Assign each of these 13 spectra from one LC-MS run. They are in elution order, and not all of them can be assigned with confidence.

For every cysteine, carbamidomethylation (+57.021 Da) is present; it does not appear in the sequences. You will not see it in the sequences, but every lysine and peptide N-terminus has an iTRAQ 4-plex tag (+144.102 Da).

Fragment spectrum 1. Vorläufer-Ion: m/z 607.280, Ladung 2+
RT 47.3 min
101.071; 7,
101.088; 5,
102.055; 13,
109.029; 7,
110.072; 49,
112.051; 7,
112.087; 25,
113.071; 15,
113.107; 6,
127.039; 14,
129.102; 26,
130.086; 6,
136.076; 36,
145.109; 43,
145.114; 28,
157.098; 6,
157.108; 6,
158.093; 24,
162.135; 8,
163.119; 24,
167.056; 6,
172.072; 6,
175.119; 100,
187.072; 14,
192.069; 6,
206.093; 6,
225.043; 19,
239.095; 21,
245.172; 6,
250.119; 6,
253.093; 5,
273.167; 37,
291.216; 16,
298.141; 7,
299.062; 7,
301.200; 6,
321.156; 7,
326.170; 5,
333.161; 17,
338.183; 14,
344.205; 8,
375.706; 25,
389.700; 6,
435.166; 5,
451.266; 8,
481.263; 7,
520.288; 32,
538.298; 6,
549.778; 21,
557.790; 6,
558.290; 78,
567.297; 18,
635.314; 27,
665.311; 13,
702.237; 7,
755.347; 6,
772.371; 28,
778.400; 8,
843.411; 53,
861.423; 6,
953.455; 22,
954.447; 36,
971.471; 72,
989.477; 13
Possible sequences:
1. QAHDS(+79.97)LYR [0.99]
Explained intensity: 55%; From protein: Protein tweety homolog 3 (Ttyh3, Q6P5F7); Stretches of unproven order: D4-S5
Peak assignments:
m/z 175.119: y1
m/z 338.183: y2
m/z 451.266: y3
m/z 273.167: b1
m/z 344.205: b2
m/z 481.263: b3
m/z 157.108: y1-H2O
m/z 158.093: y1-NH3
m/z 321.156: y2-NH3
m/z 520.288: y4-H3PO4
m/z 635.314: y5-H3PO4
m/z 772.371: y6-H3PO4
m/z 843.411: y7-H3PO4
m/z 665.311: b5-H3PO4
m/z 333.161: b5-H3PO4(2+)
m/z 778.400: b6-H3PO4
m/z 389.700: b6-H3PO4(2+)
m/z 245.172: a1
m/z 558.290: precursor-H3PO4(2+)
m/z 253.093: internal-HD
m/z 101.071: Imm-Q
m/z 110.072: Imm-H
m/z 112.087: Imm-R-NH3
m/z 136.076: Imm-Y
m/z 145.109: cleaved tag

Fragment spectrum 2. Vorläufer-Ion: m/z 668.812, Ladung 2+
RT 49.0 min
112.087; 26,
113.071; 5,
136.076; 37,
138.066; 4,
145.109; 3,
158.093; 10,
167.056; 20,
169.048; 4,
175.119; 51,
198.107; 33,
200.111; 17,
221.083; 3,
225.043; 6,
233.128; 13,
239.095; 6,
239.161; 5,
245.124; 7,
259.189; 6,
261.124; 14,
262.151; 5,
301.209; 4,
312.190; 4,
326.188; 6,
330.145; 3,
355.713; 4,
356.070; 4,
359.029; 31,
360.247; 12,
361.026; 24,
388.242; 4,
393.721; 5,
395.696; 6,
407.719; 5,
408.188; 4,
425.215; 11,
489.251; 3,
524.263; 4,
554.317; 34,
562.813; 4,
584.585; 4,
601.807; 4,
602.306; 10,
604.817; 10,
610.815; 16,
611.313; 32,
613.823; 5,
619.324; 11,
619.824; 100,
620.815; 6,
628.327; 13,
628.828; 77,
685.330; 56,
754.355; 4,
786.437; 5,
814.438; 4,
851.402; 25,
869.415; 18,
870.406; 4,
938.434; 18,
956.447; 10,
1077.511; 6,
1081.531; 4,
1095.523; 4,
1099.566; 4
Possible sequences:
1. RSPS(+79.97)PYYSR [0.98]
Explained intensity: 51%; Stretches of unproven order: P3-S4, P5-Y6
Peak assignments:
m/z 175.119: y1
m/z 262.151: y2
m/z 425.215: y3
m/z 685.330: y5
m/z 301.209: b1
m/z 388.242: b2
m/z 158.093: y1-NH3
m/z 245.124: y2-NH3
m/z 408.188: y3-NH3
m/z 754.355: y6-H3PO4
m/z 851.402: y7-H3PO4
m/z 938.434: y8-H3PO4
m/z 554.317: b4-H3PO4
m/z 326.188: b5-H3PO4(2+)
m/z 814.438: b6-H3PO4
m/z 407.719: b6-H3PO4(2+)
m/z 489.251: b7-H3PO4(2+)
m/z 360.247: a2
m/z 619.824: precursor-H3PO4(2+)
m/z 233.128: internal-PY-CO
m/z 261.124: internal-PY
m/z 112.087: Imm-R-NH3
m/z 136.076: Imm-Y
m/z 145.109: cleaved tag

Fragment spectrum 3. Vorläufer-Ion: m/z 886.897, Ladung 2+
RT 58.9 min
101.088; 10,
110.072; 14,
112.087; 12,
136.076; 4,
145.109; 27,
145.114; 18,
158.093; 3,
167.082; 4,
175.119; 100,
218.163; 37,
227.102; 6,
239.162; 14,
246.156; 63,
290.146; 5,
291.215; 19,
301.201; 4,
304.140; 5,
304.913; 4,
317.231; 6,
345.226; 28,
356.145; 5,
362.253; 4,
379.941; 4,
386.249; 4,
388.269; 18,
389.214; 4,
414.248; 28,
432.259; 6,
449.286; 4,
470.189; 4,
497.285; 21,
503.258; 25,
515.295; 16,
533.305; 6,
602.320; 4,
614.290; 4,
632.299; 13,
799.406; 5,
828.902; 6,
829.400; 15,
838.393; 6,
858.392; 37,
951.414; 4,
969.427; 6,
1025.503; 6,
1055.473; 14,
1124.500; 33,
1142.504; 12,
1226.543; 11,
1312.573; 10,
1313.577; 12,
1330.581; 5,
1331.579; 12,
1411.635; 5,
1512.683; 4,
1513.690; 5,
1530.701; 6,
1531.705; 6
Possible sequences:
1. TVSTSS(+79.97)QPEENVDR [0.75]
2. TVSTS(+79.97)SQPEENVDR [0.25]
The peaks do not settle the modification site.
From protein: Tyrosine-protein kinase ABL2 (Abl2, Q4JIM5)
Peak assignments, assuming the first:
m/z 175.119: y1
m/z 290.146: y2
m/z 389.214: y3
m/z 503.258: y4
m/z 632.299: y5
m/z 858.392: y7
m/z 246.156: b1
m/z 345.226: b2
m/z 432.259: b3
m/z 533.305: b4
m/z 158.093: y1-NH3
m/z 614.290: y5-H2O
m/z 969.427: y8-NH3
m/z 1055.473: y9-H3PO4
m/z 1142.504: y10-H3PO4
m/z 1330.581: y12-H3PO4
m/z 414.248: b3-H2O
m/z 515.295: b4-H2O
m/z 218.163: a1
m/z 317.231: a2
m/z 227.102: internal-PE
m/z 356.145: internal-PEE
m/z 470.189: internal-PEEN
m/z 112.087: Imm-R-NH3
m/z 145.109: cleaved tag

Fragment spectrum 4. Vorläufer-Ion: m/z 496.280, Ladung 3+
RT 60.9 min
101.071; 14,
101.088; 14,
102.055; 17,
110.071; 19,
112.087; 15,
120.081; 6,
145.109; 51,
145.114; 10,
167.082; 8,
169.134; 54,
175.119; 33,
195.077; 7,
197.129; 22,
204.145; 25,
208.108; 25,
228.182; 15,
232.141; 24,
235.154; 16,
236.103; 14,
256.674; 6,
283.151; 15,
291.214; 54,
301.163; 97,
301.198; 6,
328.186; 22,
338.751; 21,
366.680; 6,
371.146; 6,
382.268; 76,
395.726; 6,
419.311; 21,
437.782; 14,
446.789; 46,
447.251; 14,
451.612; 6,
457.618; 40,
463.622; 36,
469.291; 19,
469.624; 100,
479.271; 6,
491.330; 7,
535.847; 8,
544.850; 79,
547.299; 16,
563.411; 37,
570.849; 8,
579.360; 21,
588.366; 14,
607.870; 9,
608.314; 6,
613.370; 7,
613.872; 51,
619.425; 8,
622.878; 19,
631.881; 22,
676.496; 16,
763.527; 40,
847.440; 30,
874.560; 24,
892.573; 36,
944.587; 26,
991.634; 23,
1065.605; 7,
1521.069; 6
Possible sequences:
1. SS(+79.97)PVESLKK [0.99]
Explained intensity: 54%; From protein: Eukaryotic translation initiation factor 4E transporter (Eif4enif1, Q9EST3); Stretches of unproven order: none
Peak assignments:
m/z 291.214: y1
m/z 563.411: y2
m/z 676.496: y3
m/z 338.751: y3(2+)
m/z 763.527: y4
m/z 382.268: y4(2+)
m/z 892.573: y5
m/z 446.789: y5(2+)
m/z 991.634: y6
m/z 544.850: y7(2+)
m/z 232.141: b1
m/z 874.560: y5-H2O
m/z 437.782: y5-H2O(2+)
m/z 535.847: y7-H2O(2+)
m/z 579.360: y8-H3PO4(2+)
m/z 301.163: b2-H3PO4
m/z 204.145: a1
m/z 371.146: a2
m/z 463.622: precursor-H3PO4(3+)
m/z 169.134: internal-PV-CO
m/z 197.129: internal-PV
m/z 102.055: Imm-E
m/z 145.109: cleaved tag

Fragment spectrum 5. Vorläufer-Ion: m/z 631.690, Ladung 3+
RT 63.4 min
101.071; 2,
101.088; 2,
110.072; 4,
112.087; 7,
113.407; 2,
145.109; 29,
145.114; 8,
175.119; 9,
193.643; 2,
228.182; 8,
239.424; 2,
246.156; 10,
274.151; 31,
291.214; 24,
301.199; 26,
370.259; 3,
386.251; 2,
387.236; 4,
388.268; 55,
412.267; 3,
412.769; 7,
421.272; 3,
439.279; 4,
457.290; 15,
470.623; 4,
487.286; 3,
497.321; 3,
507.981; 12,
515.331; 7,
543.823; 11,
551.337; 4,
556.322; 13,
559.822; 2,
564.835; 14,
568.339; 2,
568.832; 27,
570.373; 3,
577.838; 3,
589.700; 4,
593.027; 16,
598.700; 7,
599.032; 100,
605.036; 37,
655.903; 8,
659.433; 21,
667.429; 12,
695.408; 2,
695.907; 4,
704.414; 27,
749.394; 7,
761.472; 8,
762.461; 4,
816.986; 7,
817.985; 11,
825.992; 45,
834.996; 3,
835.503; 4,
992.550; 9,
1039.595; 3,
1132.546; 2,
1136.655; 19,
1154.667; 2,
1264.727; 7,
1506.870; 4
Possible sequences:
1. EIKPSERPLS(+79.97)PK [0.99]
Explained intensity: 58%; From protein: Rho guanine nucleotide exchange factor 6 (Arhgef6, Q8K4I3); Stretches of unproven order: P4-R7, P8-S10
Peak assignments:
m/z 291.214: y1
m/z 388.268: y2
m/z 274.151: b1
m/z 387.236: b2
m/z 659.433: b3
m/z 564.835: b7(2+)
m/z 370.259: y2-H2O
m/z 457.290: y3-H3PO4
m/z 570.373: y4-H3PO4
m/z 667.429: y5-H3PO4
m/z 412.267: y6-H3PO4(2+)
m/z 1039.595: y8-H3PO4
m/z 1136.655: y9-H3PO4
m/z 568.832: y9-H3PO4(2+)
m/z 761.472: y11-H3PO4(2+)
m/z 556.322: b7-NH3(2+)
m/z 704.414: b10-H3PO4(2+)
m/z 246.156: a1
m/z 599.032: precursor-H3PO4(3+)
m/z 112.087: Imm-R-NH3
m/z 145.109: cleaved tag

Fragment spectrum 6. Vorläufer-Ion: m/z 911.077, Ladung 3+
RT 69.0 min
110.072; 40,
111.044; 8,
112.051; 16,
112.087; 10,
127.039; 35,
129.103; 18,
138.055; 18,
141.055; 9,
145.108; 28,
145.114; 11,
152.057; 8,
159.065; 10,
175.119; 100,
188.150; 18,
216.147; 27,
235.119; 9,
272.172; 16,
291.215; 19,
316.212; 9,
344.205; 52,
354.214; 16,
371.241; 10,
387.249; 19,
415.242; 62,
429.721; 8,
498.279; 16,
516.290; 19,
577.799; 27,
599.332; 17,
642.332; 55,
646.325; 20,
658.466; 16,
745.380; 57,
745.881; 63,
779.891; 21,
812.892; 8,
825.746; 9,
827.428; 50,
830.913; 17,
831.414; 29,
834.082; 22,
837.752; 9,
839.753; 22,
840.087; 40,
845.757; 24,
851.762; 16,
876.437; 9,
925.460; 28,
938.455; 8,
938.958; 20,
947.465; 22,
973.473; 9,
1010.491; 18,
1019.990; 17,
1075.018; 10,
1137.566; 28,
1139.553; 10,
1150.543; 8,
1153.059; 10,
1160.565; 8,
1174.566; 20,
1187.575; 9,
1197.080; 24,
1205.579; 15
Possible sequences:
1. AQATGS(+79.97)PHTS(+79.97)PTHGGGRPMPMPVR [0.98]
Explained intensity: 57%; From protein: Dystrobrevin beta (Dtnb, O70585); Stretches of unproven order: G5-S10, P11-T12, G14-R17, P18-M19, P20-M21, P22-V23
Peak assignments:
m/z 175.119: y1
m/z 371.241: y3
m/z 599.332: y5
m/z 827.428: y7
m/z 577.799: y11(2+)
m/z 646.325: y12(2+)
m/z 745.380: y14(2+)
m/z 216.147: b1
m/z 344.205: b2
m/z 415.242: b3
m/z 516.290: b4
m/z 354.214: y3-NH3
m/z 1137.566: y11-NH3
m/z 779.891: y15-H3PO4(2+)
m/z 947.465: y18-H3PO4(2+)
m/z 498.279: b4-H2O
m/z 642.332: b6-H3PO4
m/z 876.437: b8-H3PO4
m/z 188.150: a1
m/z 316.212: a2
m/z 387.249: a3
m/z 235.119: internal-PH
m/z 110.072: Imm-H
m/z 112.087: Imm-R-NH3
m/z 145.108: cleaved tag
m/z 745.881: y14(2+) M+1

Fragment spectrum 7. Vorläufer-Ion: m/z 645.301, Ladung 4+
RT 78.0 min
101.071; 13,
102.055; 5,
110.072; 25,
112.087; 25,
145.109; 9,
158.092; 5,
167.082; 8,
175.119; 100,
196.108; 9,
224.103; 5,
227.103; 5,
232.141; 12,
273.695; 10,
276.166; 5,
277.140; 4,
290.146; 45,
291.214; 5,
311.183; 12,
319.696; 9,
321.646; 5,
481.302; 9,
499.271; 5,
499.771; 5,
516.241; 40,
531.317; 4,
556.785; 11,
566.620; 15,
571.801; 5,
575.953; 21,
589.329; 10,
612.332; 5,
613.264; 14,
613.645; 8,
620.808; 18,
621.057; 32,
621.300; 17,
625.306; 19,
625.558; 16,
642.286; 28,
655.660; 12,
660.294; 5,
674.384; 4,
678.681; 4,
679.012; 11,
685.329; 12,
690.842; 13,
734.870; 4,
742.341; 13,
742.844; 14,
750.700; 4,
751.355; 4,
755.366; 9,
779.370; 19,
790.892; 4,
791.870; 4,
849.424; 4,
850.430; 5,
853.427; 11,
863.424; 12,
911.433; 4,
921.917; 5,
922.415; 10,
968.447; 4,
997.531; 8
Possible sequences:
1. SLHRPFDDREAQELGS(+79.97)PEDR [0.99]
Explained intensity: 65%; From protein: Rho guanine nucleotide exchange factor 2 (Arhgef2, Q60875); Stretches of unproven order: L2-R4, P5-D7, R9-A11, Q12-E13, G15-S16, P17-E18
Peak assignments:
m/z 175.119: y1
m/z 290.146: y2
m/z 516.241: y4
m/z 232.141: b1
m/z 319.696: b4(2+)
m/z 997.531: b7
m/z 499.271: b7(2+)
m/z 556.785: b8(2+)
m/z 734.870: b11(2+)
m/z 863.424: b13(2+)
m/z 575.953: b13(3+)
m/z 613.645: b14(3+)
m/z 158.092: y1-NH3
m/z 642.286: y6-H3PO4
m/z 321.646: y6-H3PO4(2+)
m/z 755.366: y7-H3PO4
m/z 742.341: y13-H3PO4(2+)
m/z 921.917: y16-H3PO4(2+)
m/z 311.183: b4-NH3(2+)
m/z 690.842: b10-NH3(2+)
m/z 620.808: precursor-H3PO4(4+)
m/z 227.103: internal-PE
m/z 101.071: Imm-Q
m/z 102.055: Imm-E
m/z 110.072: Imm-H
m/z 112.087: Imm-R-NH3
m/z 145.109: cleaved tag
m/z 499.771: b7(2+) M+1
m/z 621.057: precursor-H3PO4(4+) M+1
m/z 742.844: y13-H3PO4(2+) M+1

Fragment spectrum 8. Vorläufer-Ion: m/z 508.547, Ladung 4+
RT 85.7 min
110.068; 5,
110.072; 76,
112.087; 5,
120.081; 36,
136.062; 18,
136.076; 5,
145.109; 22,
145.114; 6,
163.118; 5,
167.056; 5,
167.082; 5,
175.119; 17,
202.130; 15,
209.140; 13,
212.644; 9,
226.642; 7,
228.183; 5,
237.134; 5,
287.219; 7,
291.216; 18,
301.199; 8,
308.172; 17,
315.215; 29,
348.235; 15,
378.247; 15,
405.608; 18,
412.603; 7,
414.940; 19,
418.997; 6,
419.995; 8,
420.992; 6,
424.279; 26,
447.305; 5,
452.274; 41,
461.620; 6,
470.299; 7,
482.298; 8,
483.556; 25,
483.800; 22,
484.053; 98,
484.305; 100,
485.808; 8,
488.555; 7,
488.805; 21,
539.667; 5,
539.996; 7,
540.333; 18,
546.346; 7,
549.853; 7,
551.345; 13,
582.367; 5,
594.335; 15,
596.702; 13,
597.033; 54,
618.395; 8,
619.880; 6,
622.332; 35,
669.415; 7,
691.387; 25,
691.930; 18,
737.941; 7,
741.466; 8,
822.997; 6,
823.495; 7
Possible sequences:
1. GIHVFKKPS(+79.97)FSK [0.95]
2. GIHVFKKPSFS(+79.97)K [0.05]
The peaks do not settle the modification site.
Explained intensity: 58%; From protein: RalA-binding protein 1 (Ralbp1, Q62172); Stretches of unproven order: F5-K6, P8-F10
Peak assignments, assuming the first:
m/z 291.216: y1
m/z 378.247: y2
m/z 202.130: b1
m/z 315.215: b2
m/z 452.274: b3
m/z 226.642: b3(2+)
m/z 551.345: b4
m/z 485.808: b6(2+)
m/z 414.940: b7(3+)
m/z 594.335: y4-H3PO4
m/z 691.387: y5-H3PO4
m/z 482.298: y6-H3PO4(2+)
m/z 618.395: y7-H3PO4(2+)
m/z 691.930: y8-H3PO4(2+)
m/z 741.466: y9-H3PO4(2+)
m/z 287.219: a2
m/z 424.279: a3
m/z 484.053: precursor-H3PO4(4+)
m/z 209.140: internal-HV-CO
m/z 237.134: internal-HV
m/z 110.072: Imm-H
m/z 120.081: Imm-F
m/z 145.109: cleaved tag
m/z 484.305: precursor-H3PO4(4+) M+1

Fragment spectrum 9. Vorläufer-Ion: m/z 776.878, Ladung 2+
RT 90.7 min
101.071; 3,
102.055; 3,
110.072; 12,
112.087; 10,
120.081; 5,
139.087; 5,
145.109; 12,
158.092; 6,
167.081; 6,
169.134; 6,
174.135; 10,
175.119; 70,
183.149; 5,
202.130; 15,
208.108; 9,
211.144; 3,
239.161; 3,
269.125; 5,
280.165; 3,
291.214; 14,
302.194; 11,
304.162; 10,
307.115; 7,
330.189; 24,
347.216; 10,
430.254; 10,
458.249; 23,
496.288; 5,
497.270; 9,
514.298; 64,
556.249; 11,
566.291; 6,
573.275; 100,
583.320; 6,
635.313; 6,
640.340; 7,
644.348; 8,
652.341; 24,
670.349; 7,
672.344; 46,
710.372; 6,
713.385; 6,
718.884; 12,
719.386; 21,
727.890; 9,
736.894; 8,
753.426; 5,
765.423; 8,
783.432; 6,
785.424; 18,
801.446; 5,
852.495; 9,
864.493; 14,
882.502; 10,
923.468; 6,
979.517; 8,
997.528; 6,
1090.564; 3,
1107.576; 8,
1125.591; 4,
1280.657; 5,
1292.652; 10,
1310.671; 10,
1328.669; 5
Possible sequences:
1. GQQDVLSS(+79.97)PLER [0.98]
Explained intensity: 66%; From protein: Condensin complex subunit 2 (Ncaph, Q8C156); Stretches of unproven order: S7-S8, P9-L10
Peak assignments:
m/z 175.119: y1
m/z 304.162: y2
m/z 514.298: y4
m/z 202.130: b1
m/z 330.189: b2
m/z 458.249: b3
m/z 573.275: b4
m/z 672.344: b5
m/z 785.424: b6
m/z 158.092: y1-NH3
m/z 496.288: y4-H2O
m/z 497.270: y4-NH3
m/z 583.320: y5-H3PO4
m/z 670.349: y6-H3PO4
m/z 783.432: y7-H3PO4
m/z 882.502: y8-H3PO4
m/z 997.528: y9-H3PO4
m/z 1125.591: y10-H3PO4
m/z 556.249: b4-NH3
m/z 1280.657: b11-H3PO4
m/z 174.135: a1
m/z 302.194: a2
m/z 430.254: a3
m/z 644.348: a5
m/z 727.890: precursor-H3PO4(2+)
m/z 183.149: internal-PL-CO
m/z 211.144: internal-PL
m/z 101.071: Imm-Q
m/z 102.055: Imm-E
m/z 112.087: Imm-R-NH3
m/z 145.109: cleaved tag

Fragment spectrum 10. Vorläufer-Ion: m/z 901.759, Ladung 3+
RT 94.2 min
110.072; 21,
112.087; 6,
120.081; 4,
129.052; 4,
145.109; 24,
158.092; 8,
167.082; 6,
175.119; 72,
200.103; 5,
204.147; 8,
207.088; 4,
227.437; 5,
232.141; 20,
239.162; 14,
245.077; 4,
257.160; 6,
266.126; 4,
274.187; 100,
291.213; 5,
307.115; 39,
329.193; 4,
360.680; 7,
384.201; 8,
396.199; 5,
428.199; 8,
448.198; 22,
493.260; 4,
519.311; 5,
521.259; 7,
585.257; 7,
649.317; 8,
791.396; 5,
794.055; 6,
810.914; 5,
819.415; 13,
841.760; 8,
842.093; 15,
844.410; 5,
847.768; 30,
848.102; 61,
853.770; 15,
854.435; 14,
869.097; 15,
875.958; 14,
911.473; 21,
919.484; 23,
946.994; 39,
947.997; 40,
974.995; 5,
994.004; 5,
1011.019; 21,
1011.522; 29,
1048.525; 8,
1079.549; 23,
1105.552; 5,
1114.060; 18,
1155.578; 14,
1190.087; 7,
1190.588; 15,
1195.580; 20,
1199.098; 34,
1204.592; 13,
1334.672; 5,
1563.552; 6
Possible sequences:
1. SM(+15.99)S(+79.97)HQAAIASQRFEGTTSLGEVR [0.95]
Explained intensity: 54%; From protein: Vacuolar protein sorting-associated protein 26B (Vps26b, Q8C0E2); Stretches of unproven order: M2-S3, A9-F13, G15-E21
Peak assignments:
m/z 175.119: y1
m/z 274.187: y2
m/z 919.484: y9
m/z 1048.525: y10
m/z 819.415: y15(2+)
m/z 875.958: y16(2+)
m/z 911.473: y17(2+)
m/z 946.994: y18(2+)
m/z 1011.019: y19(2+)
m/z 1079.549: y20(2+)
m/z 232.141: b1
m/z 158.092: y1-NH3
m/z 257.160: y2-NH3
m/z 1334.672: y12-NH3
m/z 1114.060: y21-H3PO4(2+)
m/z 448.198: b3-H3PO4
m/z 585.257: b4-H3PO4
m/z 428.199: b7-H3PO4(2+)
m/z 204.147: a1
m/z 869.097: precursor-H3PO4(3+)
m/z 200.103: internal-QA
m/z 266.126: internal-HQ
m/z 110.072: Imm-H
m/z 112.087: Imm-R-NH3
m/z 120.081: Imm-F
m/z 145.109: cleaved tag
m/z 1011.522: y19(2+) M+1

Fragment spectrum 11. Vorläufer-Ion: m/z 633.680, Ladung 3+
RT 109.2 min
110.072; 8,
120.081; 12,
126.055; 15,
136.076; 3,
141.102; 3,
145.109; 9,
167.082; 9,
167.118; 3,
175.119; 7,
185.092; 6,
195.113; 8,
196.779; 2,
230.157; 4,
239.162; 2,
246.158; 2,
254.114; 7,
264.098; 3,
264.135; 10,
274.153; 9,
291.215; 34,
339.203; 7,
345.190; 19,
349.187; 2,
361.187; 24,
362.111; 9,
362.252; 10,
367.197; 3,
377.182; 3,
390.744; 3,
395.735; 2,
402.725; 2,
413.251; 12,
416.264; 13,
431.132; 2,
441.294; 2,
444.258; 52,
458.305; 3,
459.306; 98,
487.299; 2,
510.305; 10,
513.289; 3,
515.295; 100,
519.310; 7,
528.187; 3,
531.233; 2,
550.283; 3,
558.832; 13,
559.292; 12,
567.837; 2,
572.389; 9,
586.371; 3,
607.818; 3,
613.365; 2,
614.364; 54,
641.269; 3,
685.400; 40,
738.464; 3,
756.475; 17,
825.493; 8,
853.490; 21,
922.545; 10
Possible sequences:
1. EAVAVAPPPS(+79.97)PSLPAK [0.99]
Explained intensity: 79%; From protein: Low-density lipoprotein receptor-related protein 2 (Lrp2, A2ARV4); Stretches of unproven order: P8-S10, P11-S12
Peak assignments:
m/z 291.215: y1
m/z 362.252: y2
m/z 459.306: y3
m/z 230.157: y3(2+)
m/z 572.389: y4
m/z 756.475: y6
m/z 559.292: y9(2+)
m/z 607.818: y10(2+)
m/z 274.153: b1
m/z 345.190: b2
m/z 444.258: b3
m/z 515.295: b4
m/z 614.364: b5
m/z 685.400: b6
m/z 441.294: y3-H2O
m/z 738.464: y6-H2O
m/z 825.493: y7-H3PO4
m/z 413.251: y7-H3PO4(2+)
m/z 922.545: y8-H3PO4
m/z 510.305: y9-H3PO4(2+)
m/z 550.283: y9-H2O(2+)
m/z 558.832: y10-H3PO4(2+)
m/z 246.158: a1
m/z 416.264: a3
m/z 487.299: a4
m/z 586.371: a5
m/z 167.082: internal-PS-H2O
m/z 167.118: internal-PP-CO
m/z 185.092: internal-PS
m/z 195.113: internal-PP
m/z 339.203: internal-AVAP
m/z 362.111: internal-PPS(+79.97)
m/z 145.109: cleaved tag

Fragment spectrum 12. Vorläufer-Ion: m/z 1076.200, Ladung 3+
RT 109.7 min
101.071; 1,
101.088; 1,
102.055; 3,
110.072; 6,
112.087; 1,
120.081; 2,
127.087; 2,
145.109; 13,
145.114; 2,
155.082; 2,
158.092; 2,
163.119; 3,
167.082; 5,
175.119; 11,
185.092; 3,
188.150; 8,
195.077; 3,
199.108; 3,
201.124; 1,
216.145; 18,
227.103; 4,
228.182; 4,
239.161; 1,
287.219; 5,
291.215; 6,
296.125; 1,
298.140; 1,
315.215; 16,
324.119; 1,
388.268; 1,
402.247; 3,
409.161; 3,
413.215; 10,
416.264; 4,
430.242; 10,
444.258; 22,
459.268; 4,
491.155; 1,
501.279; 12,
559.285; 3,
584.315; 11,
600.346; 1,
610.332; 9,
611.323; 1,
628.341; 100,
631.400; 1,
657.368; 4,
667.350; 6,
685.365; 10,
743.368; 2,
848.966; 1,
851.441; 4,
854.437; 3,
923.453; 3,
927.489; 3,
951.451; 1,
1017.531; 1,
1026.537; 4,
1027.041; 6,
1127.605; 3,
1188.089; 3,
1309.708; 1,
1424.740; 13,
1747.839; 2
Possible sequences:
1. AVEGPSPS(+79.97)PEPEEKPAESLAIDPTPGTR [0.95]
Explained intensity: 83%; From protein: Ras-responsive element-binding protein 1 (Rreb1, Q3UH06); Stretches of unproven order: P5-S6, P7-E10, P11-E13, P15-E17, S18-L19, A20-I21, P23-T24, P25-T27
Peak assignments:
m/z 175.119: y1
m/z 430.242: y4
m/z 628.341: y6
m/z 743.368: y7
m/z 927.489: y9
m/z 1127.605: y11
m/z 1424.740: y14
m/z 848.966: y15(2+)
m/z 1026.537: y18(2+)
m/z 216.145: b1
m/z 315.215: b2
m/z 444.258: b3
m/z 501.279: b4
m/z 685.365: b6
m/z 158.092: y1-NH3
m/z 413.215: y4-NH3
m/z 610.332: y6-H2O
m/z 1017.531: y18-H2O(2+)
m/z 667.350: b6-H2O
m/z 851.441: b8-H3PO4
m/z 188.150: a1
m/z 287.219: a2
m/z 416.264: a3
m/z 657.368: a6
m/z 127.087: internal-GP-CO
m/z 155.082: internal-GP
m/z 167.082: internal-PS-H2O
m/z 185.092: internal-PS
m/z 199.108: internal-PT
m/z 201.124: internal-SL
m/z 227.103: internal-PE
m/z 298.140: internal-PAE
m/z 402.247: internal-EK
m/z 491.155: internal-PS(+79.97)PE
m/z 854.437: internal-PEPEEK
m/z 102.055: Imm-E
m/z 112.087: Imm-R-NH3
m/z 145.109: cleaved tag
m/z 1027.041: y18(2+) M+1

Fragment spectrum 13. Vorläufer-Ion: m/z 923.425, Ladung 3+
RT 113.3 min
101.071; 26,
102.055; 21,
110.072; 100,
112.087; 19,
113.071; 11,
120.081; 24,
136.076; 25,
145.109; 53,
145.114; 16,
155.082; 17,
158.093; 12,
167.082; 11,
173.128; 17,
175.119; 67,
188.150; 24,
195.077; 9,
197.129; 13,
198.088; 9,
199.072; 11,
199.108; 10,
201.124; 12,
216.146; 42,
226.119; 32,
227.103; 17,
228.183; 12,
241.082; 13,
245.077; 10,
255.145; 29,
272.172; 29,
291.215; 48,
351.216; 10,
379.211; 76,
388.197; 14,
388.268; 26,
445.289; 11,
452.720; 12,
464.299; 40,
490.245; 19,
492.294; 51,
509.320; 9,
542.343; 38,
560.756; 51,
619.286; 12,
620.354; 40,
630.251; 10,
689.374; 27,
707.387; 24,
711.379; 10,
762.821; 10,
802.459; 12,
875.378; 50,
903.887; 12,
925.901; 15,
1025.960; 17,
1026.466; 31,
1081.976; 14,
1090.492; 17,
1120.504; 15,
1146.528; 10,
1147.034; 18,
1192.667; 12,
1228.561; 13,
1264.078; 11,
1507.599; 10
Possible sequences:
1. AYLQSITPQGYS(+79.97)DSEERESMPR [0.85]
Explained intensity: 65%; From protein: Zinc finger E-box-binding homeobox 2 (Zeb2, Q9R0G7); Stretches of unproven order: I6-D13, S14-E15, S19-M20
Peak assignments:
m/z 175.119: y1
m/z 272.172: y2
m/z 490.245: y4
m/z 619.286: y5
m/z 388.197: y6(2+)
m/z 452.720: y7(2+)
m/z 1120.504: y9
m/z 560.756: y9(2+)
m/z 216.146: b1
m/z 379.211: b2
m/z 492.294: b3
m/z 620.354: b4
m/z 707.387: b5
m/z 158.093: y1-NH3
m/z 255.145: y2-NH3
m/z 762.821: y13-H3PO4(2+)
m/z 875.378: y15-H3PO4(2+)
m/z 925.901: y16-H3PO4(2+)
m/z 1025.960: y18-H3PO4(2+)
m/z 1146.528: y20-H3PO4(2+)
m/z 689.374: b5-H2O
m/z 802.459: b6-H2O
m/z 188.150: a1
m/z 351.216: a2
m/z 464.299: a3
m/z 173.128: internal-SI-CO
m/z 199.108: internal-TP
m/z 201.124: internal-SI
m/z 226.119: internal-PQ
m/z 101.071: Imm-Q
m/z 102.055: Imm-E
m/z 112.087: Imm-R-NH3
m/z 136.076: Imm-Y
m/z 145.109: cleaved tag
m/z 1026.466: y18-H3PO4(2+) M+1
m/z 1147.034: y20-H3PO4(2+) M+1

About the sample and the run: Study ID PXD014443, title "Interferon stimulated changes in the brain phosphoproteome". The origin of the sample is Mus musculus. Sample conditions: material: primary astrocytes; extract: singly phosphorylated peptides; fraction: 2. The enzyme used for digestion was trypsin. Run on Q Exactive.